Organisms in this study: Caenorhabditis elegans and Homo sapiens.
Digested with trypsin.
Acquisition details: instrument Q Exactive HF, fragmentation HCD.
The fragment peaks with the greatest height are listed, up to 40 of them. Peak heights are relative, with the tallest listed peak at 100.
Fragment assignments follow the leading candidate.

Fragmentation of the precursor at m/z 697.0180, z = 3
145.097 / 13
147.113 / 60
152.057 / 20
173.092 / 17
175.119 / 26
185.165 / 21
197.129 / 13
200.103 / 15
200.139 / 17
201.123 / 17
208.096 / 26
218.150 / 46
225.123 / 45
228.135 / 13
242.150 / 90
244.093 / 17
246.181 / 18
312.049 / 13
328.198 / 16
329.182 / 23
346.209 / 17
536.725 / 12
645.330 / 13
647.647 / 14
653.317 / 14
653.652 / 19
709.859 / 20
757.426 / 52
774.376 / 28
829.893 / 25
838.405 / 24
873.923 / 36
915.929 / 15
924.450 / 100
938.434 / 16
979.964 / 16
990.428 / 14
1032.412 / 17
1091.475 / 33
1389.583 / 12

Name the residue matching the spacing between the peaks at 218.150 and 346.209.
The gap amounts to 128.059; the matching residue is glutamine (Q) at residue mass 128.059.

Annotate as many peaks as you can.
147.11: y1+ +K
218.15: y2+ +A
346.21: y3+ +Q
757.43: y7+
645.33: y11++
709.86: y12++ +E
774.38: y13++ +E
838.41: y14++ +Q
873.92: y15++ +A
924.45: y16++ +T
242.15: b2+ +LQ
200.14: y2-H2O+
201.12: y2-NH3+
328.20: y3-H2O+
329.18: y3-NH3+
829.89: y14-NH3++
915.93: y16-NH3++
979.96: y17-NH3++
225.12: b2-NH3+
145.10: int(TA-CO)
173.09: int(TA)
200.10: int(AQ)
228.14: int(NL)
244.09: int(EN)

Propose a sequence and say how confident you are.
LQTAQEENFRDPSNLQAK (confidence 0.99)

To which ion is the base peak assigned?
The identity of the m/z 924.450 peak is y16++: the last 16 residues (TAQEENFRDPSNLQAK), charge 2+.

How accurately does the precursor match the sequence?
The mass error is +4.1 ppm, as the calculated m/z is 697.0151.